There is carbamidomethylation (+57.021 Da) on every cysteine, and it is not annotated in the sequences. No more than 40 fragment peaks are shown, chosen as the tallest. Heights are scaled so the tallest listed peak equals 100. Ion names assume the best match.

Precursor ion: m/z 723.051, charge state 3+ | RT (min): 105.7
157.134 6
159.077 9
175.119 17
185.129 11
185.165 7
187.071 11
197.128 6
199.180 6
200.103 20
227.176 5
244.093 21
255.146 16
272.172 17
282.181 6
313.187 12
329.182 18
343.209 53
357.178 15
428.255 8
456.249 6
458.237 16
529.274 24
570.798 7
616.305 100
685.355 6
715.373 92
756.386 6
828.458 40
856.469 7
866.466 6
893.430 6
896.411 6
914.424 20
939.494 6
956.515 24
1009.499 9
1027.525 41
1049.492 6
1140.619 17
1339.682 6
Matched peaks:
y1 +R	175.119
y2 +P	272.172
y3 +A	343.209
y4 +D	458.237
y5 +A	529.274
y6 +S	616.305
y7 +V	715.373
y8 +L	828.458
y9 +Q	956.515
b2 +GE	187.071
b3 +G	244.093
b4 +L	357.178
b5 +V	456.249
b10	914.424
b14	1339.682
y2-NH3	255.146
y9-NH3	939.494
b10-H2O	896.411
b11-H2O	1009.499
a2	159.077
a4	329.182
int. AL-CO	157.134
int. AL	185.129
int. LL-CO	199.180
int. QA	200.103
int. LL	227.176
int. QAL	313.187
Candidates, best first:
1. GEGLVDGSQALLAQLVSADAPR, probability 0.99
Modified residues: none; Monoisotopic mass: 2166.1281 Da; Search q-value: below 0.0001; From protein: PEGA domain-containing protein (MXAN_5743, Q1D0E3); Neutral mass: 2166.131 Da; Order taken from the database: G1-E2, D6-A10, L11-A13

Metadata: The sample was taken from Myxococcus xanthus DK 1622. The study asks how PilY1 and four minor pilins contribute to type IVa pilus extension in Myxococcus xanthus. Label-free proteomics was used on whole-cell extracts of cells grown on CTT agar and on pull-downs of tagged PilY1.3 or PilW3 against tagged GFP controls, to find interaction partners within the pilus machine. For digestion, trypsin was used. Recorded on Q Exactive.